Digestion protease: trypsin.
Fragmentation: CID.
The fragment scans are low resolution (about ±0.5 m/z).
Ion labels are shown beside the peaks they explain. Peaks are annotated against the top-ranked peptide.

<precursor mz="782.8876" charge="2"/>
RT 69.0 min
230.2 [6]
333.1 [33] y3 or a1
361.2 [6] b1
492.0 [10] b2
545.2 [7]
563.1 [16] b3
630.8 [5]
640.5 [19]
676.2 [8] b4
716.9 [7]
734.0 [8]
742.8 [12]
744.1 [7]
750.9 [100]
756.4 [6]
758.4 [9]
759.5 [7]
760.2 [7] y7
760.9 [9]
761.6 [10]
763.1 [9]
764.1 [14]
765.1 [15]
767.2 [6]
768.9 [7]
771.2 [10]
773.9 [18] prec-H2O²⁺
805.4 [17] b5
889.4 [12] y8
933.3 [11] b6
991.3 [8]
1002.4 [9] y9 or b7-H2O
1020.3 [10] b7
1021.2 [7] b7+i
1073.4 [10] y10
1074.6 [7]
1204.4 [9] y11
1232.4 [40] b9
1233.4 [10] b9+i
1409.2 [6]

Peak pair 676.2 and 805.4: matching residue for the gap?
Peak-to-peak difference 129.2; matches glutamate (E), residue mass 129.0.

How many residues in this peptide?
12 residues long.

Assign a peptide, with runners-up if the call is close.
[TMT6plex]-MMALEQSPDGTR
Confidence: 0.99
Could also be: none in contention

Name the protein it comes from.
Protein dispatched homolog 2 (Disp2, Q8CIP5, Mus musculus), residues 832 to 843.

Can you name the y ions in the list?
y7, y8, y10 and y11.

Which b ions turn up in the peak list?
b1, b2, b3, b4, b5, b6, b7 and b9.

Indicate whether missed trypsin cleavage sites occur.
Missed cleavages: none.